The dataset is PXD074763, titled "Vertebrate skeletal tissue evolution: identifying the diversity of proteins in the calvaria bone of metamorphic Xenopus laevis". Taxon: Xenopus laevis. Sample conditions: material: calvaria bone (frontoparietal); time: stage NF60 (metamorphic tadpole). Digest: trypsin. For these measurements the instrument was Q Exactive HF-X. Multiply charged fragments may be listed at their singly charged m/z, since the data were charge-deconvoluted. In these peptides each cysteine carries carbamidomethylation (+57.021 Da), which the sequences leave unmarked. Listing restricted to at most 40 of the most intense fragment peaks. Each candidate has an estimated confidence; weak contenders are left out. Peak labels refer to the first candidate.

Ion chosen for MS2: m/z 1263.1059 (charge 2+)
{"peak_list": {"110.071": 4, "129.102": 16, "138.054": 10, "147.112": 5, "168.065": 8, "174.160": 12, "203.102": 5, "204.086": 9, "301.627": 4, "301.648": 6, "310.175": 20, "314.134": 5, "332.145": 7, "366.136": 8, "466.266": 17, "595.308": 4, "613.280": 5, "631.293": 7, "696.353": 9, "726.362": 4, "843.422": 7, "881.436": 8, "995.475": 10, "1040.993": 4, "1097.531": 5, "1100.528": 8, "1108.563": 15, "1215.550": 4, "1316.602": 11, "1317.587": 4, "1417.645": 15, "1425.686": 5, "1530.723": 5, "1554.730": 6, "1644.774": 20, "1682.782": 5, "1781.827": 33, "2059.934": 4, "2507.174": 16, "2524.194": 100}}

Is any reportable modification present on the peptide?
None.

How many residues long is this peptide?
22 residues long.

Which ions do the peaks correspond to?
mz,ion
110.07,imm H
129.10,y1-H2O+
147.11,y1+
203.10,b2+
310.18,y2+
314.13,b3-H2O+
332.15,b3+
466.27,y4+
595.31,y5+
613.28,b6-H2O+
631.29,b6+
696.35,y6+
726.36,b7-H2O+
843.42,y7+
881.44,b8+
995.48,b9+
1040.99,y18++
1097.53,y19++
1100.53,y9+
1108.56,b10+
1215.55,y10+
1316.60,y11+
1417.65,y12+
1425.69,b13+
1530.72,y13+
1554.73,b14+
1644.77,y14+
1682.78,b15+
1781.83,y15+
2059.93,b18+

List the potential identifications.
TTELGEIHNLTTDEQFTEGVYK (confidence 99%)

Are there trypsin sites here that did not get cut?
No.

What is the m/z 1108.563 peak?
m/z 1108.563: b10+, the first 10 residues (TTELGEIHNL), charge 1+.